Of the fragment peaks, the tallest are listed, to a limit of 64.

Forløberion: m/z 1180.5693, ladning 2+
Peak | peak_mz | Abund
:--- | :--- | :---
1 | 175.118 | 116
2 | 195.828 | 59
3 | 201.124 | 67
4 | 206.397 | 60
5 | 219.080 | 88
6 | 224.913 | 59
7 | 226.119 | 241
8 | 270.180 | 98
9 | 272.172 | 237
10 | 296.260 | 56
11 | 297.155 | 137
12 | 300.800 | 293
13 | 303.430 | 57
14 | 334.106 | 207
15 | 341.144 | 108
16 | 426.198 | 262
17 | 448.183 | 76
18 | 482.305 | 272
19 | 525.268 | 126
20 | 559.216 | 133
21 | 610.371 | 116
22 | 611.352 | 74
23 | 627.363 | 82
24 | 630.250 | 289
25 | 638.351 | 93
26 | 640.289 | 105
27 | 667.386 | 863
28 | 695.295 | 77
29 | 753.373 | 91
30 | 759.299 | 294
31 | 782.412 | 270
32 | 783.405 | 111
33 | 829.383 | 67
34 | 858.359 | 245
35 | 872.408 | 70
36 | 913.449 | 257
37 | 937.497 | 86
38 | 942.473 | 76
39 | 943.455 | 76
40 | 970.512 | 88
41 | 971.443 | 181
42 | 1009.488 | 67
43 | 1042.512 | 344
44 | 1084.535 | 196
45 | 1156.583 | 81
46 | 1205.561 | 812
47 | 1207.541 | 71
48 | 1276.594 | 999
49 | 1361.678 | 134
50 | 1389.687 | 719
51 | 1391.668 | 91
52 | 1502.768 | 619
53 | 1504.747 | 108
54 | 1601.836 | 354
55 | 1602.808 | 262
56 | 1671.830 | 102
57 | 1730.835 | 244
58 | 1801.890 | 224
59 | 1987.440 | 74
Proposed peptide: AM(ox)DPQAEVLLAYEMN(deam)GQPLPR
Reliability: very strong
Theoretical neutral mass: 2359.1188 Da
Precursor error: +2.2 ppm
Intensity explained: 75%
Taxon: Rattus norvegicus
Stretches of unproven order: A1-M2, P4-Q5, P18-L19
Ion assignments:
y1+ 175.118
b2+ 219.080
int PQ 226.119
y2+ 272.172
int PQA 297.155
b3+ 334.106
int DPQ 341.144
int PQAE 426.198
y4+ 482.305
int PQAEV 525.268
b5+ 559.216
y5+ 610.371
b6+ 630.250
int PQAEVL 638.351
y6+ 667.386
b7-CH4SO+ 695.295
b7+ 759.299
y7+ 782.412
b8+ 858.359
y8+ 913.449
a9+ 943.455
b9+ 971.443
y9+ 1042.512
b10+ 1084.535
y10+ 1205.561
y11+ 1276.594
y12+ 1389.687
y13+ 1502.768
y14+ 1601.836
y16+ 1801.890

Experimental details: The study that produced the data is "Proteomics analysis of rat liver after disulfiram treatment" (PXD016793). The origin of the sample is Rattus norvegicus. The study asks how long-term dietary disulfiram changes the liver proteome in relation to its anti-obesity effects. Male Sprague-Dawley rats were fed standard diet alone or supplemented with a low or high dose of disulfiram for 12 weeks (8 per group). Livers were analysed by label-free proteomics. Experimental condition: strain: Sprague-Dawley; material: liver; treatment: none (standard diet alone); dose: 0 mg/kg body weight; medium: standard diet; time: 12 weeks. Protease: trypsin. MS/MS on Q Exactive, fragmentation by HCD.